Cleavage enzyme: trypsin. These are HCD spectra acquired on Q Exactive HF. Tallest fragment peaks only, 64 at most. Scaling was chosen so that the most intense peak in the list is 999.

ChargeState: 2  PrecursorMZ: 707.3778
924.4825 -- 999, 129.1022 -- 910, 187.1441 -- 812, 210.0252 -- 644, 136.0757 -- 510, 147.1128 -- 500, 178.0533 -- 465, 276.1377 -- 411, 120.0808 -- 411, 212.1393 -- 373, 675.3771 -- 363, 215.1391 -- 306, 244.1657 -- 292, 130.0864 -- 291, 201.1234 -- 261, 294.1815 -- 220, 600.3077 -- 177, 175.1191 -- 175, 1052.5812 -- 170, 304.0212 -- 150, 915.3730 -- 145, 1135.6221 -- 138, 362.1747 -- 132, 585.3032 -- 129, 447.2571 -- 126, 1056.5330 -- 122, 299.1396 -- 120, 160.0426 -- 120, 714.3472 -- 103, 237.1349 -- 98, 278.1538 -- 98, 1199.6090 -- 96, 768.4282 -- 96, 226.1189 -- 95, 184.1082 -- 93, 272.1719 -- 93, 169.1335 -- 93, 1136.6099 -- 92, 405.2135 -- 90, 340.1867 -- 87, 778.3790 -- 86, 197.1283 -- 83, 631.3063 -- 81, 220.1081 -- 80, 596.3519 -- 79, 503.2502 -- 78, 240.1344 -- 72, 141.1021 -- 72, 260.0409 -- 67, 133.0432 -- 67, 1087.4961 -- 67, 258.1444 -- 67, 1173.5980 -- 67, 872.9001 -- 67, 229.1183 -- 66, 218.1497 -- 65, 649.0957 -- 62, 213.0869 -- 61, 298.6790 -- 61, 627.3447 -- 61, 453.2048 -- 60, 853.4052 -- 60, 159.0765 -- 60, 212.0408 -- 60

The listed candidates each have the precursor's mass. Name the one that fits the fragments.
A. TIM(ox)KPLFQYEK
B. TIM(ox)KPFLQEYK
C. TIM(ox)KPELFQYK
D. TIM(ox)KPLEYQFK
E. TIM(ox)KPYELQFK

(D)

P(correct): 99%
Peak assignments:
120.0808 F immonium
129.1022 y1-H2O
130.0864 y1-NH3
136.0757 Y immonium
147.1128 y1
187.1441 a2
197.1283 b2-H2O
215.1391 b2
276.1377 int(M(ox)K)
294.1815 y2
340.1867 int(PLE)
362.1747 b3
405.2135 y3-NH3
503.2502 int(PLEY)
585.3032 y4
600.3077 y9^2
631.3063 int(PLEYQ)
675.3771 p-CH4SO^2
714.3472 y5
778.3790 int(PLEYQF)
924.4825 y7
1052.5812 y8
1135.6221 y9-CH4SO
1199.6090 y9